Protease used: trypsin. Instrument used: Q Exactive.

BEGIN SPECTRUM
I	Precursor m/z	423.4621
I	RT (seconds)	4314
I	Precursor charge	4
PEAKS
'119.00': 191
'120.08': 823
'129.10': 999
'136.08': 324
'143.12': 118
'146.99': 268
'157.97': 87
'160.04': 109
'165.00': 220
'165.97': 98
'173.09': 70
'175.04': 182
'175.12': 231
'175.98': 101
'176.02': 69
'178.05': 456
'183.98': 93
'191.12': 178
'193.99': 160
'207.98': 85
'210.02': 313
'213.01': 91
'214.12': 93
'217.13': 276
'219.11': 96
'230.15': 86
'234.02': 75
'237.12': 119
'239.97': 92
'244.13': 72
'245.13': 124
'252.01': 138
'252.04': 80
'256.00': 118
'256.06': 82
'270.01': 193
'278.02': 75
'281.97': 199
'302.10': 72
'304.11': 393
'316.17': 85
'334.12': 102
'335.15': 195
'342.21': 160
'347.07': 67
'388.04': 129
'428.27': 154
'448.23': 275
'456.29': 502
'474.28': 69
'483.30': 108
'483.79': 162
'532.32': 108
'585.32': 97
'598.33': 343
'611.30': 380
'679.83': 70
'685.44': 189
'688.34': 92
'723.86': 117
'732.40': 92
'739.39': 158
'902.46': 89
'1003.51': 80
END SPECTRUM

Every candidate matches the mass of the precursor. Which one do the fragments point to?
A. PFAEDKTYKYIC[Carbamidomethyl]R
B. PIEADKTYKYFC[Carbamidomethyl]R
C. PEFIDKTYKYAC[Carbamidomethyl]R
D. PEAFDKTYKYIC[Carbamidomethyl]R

Chosen: A (PFAEDKTYKYIC[Carbamidomethyl]R).

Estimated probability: 0.99
Assignments: 175.12 (y(1)), 335.15 (y(2)), 448.23 (y(3)), 611.30 (y(4)), 739.39 (y(5)), 902.46 (y(6)), 1003.51 (y(7)), 723.86 (y(11)++), 245.13 (b(2)), 316.17 (b(3)), 688.34 (b(6)), 679.83 (y(10)-NH3++), 217.13 (a(2)), 120.08 (imm. F), 136.08 (imm. Y)